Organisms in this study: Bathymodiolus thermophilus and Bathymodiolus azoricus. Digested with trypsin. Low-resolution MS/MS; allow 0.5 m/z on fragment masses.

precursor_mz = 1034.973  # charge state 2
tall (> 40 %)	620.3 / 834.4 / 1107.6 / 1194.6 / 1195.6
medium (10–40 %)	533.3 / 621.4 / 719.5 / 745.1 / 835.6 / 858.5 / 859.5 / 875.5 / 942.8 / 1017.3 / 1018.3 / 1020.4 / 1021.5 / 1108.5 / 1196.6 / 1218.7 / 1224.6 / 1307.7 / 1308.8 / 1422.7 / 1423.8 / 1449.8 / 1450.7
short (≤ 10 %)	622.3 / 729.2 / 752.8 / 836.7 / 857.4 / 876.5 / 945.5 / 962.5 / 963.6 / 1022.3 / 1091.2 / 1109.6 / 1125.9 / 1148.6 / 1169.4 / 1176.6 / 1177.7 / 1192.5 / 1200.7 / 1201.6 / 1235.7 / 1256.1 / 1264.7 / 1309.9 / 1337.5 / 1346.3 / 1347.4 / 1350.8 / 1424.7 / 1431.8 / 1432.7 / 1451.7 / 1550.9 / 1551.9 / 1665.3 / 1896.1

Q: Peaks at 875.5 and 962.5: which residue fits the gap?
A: A difference of 87.0 is observed; it matches serine (S), residue mass 87.0.

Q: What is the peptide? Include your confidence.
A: ADAFNQDISSWDVSNMIR, probability 99%

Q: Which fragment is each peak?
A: 1194.6 (y10), 1195.6 (y10 M+1), 620.3 (y5), 834.4 (y7), 1107.6 (y9), 1020.4 (y8), 875.5 (b8), 1449.8 (b13), 1307.7 (y11), 1422.7 (y12), 858.5 (b8-NH3), 1021.5 (y8 M+1), 1308.8 (y11 M+1), 1108.5 (y9 M+1), 835.6 (y7 M+1), 621.4 (y5 M+1), 1423.8 (y12 M+1), 719.5 (y6), 533.3 (y4), 1450.7 (b13 M+1), 859.5 (b8-NH3 M+1), 962.5 (b9), 1431.8 (b13-H2O), 1235.7 (b11), 876.5 (b8 M+1), 945.5 (b9-NH3), 1350.8 (b12), 857.4 (b8-H2O), 1176.6 (y10-H2O), 1550.9 (y13)

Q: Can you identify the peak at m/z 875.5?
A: It is b8 at m/z 875.5: the first 8 residues (ADAFNQDI), charge 1+.

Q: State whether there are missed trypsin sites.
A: Zero.

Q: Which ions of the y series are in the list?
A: y4, y5, y6, y7, y8, y9, y10, y11, y12 and y13.